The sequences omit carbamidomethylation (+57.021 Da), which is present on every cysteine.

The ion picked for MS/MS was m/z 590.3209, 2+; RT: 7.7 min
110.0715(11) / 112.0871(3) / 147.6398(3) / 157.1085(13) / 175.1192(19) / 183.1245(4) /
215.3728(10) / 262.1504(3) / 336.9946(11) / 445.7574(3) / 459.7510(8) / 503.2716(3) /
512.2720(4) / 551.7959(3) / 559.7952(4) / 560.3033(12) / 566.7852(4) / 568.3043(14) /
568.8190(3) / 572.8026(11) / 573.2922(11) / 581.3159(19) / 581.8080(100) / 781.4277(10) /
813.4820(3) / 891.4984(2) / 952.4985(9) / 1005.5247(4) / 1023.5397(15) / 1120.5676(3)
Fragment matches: {"175.1192": "y1 +R", "262.1504": "y2 +S", "952.4985": "y9", "1023.5397": "y10 +A", "512.2720": "y10++", "781.4277": "b8", "459.7510": "b9++ +H", "1005.5247": "b10 +S", "503.2716": "b10++", "157.1085": "y1-H2O", "581.3159": "p-H2O++", "581.8080": "p-NH3++", "110.0715": "H immonium", "112.0871": "R-NH3 immonium"}
Candidate: RAGPTLGQHSR
ID confidence: 99%
Formula: C48H82N20O15
Monoisotopic mass: 1178.6269 Da
Matched intensity: 69%
Bonds covered: 5 of 10
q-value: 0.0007
Organism: Frankia alni
Measured neutral mass: 1178.627 Da
Residues the ladder does not order: G3-Q8

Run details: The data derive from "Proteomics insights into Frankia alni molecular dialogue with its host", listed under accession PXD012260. Sample species: Frankia alni ACN14a. Recorded for this sample: strain: ACN14a. For digestion, trypsin was used. Mass spectrometer used: Q Exactive.